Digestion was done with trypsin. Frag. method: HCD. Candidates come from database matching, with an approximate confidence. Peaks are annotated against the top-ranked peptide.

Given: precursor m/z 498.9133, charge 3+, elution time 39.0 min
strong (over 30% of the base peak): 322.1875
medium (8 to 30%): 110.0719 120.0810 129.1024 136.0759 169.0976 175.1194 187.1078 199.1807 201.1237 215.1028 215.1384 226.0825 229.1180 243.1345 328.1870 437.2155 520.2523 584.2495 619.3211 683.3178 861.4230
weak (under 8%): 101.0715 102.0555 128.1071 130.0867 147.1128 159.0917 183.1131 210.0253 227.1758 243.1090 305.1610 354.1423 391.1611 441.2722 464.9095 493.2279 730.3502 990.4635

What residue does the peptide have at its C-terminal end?
R = arginine.

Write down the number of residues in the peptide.
It contains 12 residues.

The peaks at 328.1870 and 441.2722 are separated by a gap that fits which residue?
Difference 113.0852, in line with leucine or isoleucine (L/I) (residue mass 113.0841).

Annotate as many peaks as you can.
175.12 is y1; 322.19 is y2; 437.22 is y3; 584.25 is y4; 683.32 is y5; 215.10 is b2; 328.19 is b3; 441.27 is b4; 305.16 is y2-NH3; 520.25 is y4-CH4SO; 619.32 is y5-CH4SO; 861.42 is y7-CH4SO; 990.46 is y8-CH4SO; 187.11 is a2; 199.18 is int II-CO; 201.12 is int DI-CO; 215.14 is int IE-CO; 227.18 is int II; 229.12 is int DI; 243.11 is int NQ; 243.13 is int IE; 101.07 is Imm-Q; 102.06 is Imm-E; 120.08 is Imm-F

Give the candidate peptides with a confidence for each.
VDIIENQVM(+15.99)DFR, 0.99

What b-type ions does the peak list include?
b2, b3 and b4.

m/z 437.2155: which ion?
The annotation at m/z 437.2155 is y3, which stands for the last 3 residues (DFR), charge 1+.